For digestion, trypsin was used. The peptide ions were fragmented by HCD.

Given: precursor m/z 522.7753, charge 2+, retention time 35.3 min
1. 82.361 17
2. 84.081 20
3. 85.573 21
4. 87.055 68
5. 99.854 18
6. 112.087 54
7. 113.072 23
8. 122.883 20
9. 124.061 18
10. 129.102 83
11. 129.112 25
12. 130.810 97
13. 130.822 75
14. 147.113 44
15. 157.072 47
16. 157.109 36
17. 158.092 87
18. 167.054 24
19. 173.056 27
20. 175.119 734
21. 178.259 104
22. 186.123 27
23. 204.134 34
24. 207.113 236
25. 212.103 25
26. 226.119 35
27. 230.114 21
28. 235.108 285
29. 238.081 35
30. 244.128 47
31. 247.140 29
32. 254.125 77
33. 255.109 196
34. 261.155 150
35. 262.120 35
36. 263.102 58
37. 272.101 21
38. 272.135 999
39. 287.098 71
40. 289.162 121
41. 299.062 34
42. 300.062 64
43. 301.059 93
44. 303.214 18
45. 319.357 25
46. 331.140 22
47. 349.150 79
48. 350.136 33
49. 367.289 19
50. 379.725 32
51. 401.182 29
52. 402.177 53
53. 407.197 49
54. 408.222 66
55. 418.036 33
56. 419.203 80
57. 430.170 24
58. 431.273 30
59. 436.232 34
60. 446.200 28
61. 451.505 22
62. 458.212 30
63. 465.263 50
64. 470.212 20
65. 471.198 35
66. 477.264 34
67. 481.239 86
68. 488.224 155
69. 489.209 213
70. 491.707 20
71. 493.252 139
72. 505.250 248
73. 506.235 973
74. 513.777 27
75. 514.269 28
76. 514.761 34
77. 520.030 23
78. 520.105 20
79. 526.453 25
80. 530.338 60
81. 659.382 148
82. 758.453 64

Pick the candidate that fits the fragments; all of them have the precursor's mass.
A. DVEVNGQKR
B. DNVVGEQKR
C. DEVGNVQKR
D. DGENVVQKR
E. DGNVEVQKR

The peptide is DGNVEVQKR (E). In terms of matched b and y ions, the counts are 4 for A, 4 for B, 5 for C, 6 for D and 10 for E.

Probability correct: 0.99
Ion assignments: immonium K-17 at 84.081 | immonium N at 87.055 | immonium R-17 at 112.087 | immonium R at 129.112 | y1-18 at 157.109 | y1-17 at 158.092 | b2 at 173.056 | y1 at 175.119 | b3 at 287.098 | y2 at 303.214 | y6^2 at 379.725 | y3 at 431.273 | y8^2 at 465.263 | precursor-17^2 at 514.269 | y4 at 530.338 | y5 at 659.382 | y6 at 758.453